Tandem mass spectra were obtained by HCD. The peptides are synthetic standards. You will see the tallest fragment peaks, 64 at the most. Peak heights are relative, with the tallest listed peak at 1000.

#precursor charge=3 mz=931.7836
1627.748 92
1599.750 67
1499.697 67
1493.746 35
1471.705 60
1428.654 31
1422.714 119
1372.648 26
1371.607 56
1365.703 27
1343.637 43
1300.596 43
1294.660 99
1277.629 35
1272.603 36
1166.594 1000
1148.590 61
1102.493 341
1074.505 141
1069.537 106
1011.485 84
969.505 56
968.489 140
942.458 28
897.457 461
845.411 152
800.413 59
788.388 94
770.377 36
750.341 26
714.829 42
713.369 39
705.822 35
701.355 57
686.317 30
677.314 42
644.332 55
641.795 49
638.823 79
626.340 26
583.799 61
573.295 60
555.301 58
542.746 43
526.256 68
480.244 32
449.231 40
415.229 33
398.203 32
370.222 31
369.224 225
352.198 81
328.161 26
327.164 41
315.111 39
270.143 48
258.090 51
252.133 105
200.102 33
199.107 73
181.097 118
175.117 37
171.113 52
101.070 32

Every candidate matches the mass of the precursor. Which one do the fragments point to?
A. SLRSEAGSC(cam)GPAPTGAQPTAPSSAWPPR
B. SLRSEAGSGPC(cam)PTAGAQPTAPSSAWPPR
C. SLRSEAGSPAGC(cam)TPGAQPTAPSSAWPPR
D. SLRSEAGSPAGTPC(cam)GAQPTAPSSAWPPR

Answer: B
Matched b and y fragment ions: 27 for A, 31 for B, 26 for C and 26 for D.

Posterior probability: 0.99
Peak assignments: 175.12 (y1+), 369.22 (y3+), 555.30 (y4+), 626.34 (y5+), 713.37 (y6+), 800.41 (y7+), 897.46 (y8+), 449.23 (y8++), 968.49 (y9+), 1069.54 (y10+), 1166.59 (y11+), 583.80 (y11++), 1294.66 (y12+), 1365.70 (y13+), 1422.71 (y14+), 1493.75 (y15+), 573.30 (b5+), 644.33 (b6+), 701.36 (b7+), 788.39 (b8+), 845.41 (b9+), 942.46 (b10+), 1102.49 (b11+), 1300.60 (b13+), 1371.61 (b14+), 686.32 (b14++), 1428.65 (b15+), 714.83 (b15++), 1499.70 (b16+), 750.34 (b16++), 1627.75 (b17+), 352.20 (y3-NH3+), 1148.59 (y11-H2O+), 1277.63 (y12-NH3+), 638.82 (y12-H2O++), 770.38 (b8-H2O+), 542.75 (b11-H2O++), 641.80 (b13-H2O++), 677.31 (b14-H2O++), 705.82 (b15-H2O++), 1272.60 (a13+), 1343.64 (a14+), 1599.75 (a17+), 171.11 (PT-CO internal), 181.10 (PT-H2O internal), 199.11 (PT internal), 200.10 (AQ internal), 252.13 (PTA-H2O internal), 258.09 (PC(cam) internal), 270.14 (PTA internal), 315.11 (GPC(cam) internal), 327.16 (QPT internal), 328.16 (AGAQ internal), 398.20 (AQPT internal), 101.07 (imm(Q))